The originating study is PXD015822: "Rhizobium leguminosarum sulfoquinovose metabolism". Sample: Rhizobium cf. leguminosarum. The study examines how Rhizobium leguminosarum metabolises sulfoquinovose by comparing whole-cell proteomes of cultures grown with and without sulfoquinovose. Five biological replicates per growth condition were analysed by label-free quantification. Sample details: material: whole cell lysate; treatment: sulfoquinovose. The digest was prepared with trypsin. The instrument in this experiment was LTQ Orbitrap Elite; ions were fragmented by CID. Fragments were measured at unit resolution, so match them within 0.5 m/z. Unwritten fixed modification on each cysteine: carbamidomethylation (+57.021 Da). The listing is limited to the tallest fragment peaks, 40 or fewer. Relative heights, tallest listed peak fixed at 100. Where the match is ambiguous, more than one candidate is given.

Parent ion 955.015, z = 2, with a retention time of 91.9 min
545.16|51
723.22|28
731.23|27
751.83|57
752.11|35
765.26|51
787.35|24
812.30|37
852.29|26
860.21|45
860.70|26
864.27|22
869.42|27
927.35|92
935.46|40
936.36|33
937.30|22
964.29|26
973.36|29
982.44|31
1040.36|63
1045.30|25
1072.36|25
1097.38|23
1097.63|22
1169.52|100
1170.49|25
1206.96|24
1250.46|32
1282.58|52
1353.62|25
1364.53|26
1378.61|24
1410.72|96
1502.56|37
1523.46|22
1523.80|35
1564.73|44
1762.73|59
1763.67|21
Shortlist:
  NTGLIGAIELDPIAGEPTK [secure]
Molecular formula: C84H141N21O29; Cleavages seen: 11 of 18; Measured neutral mass: 1908.015 Da
Marked peaks:
ion	m/z
y8	812.30
y9	927.35
y10	1040.36
y11	1169.52
y12	1282.58
y13	1353.62
y14	1410.72
y15	1523.80
b9	869.42
b10	982.44
b11	1097.38
b14	1378.61
b16	1564.73
b18	1762.73
b8-NH3	723.22
b9-NH3	852.29
y11+i	1170.49
b18+i	1763.67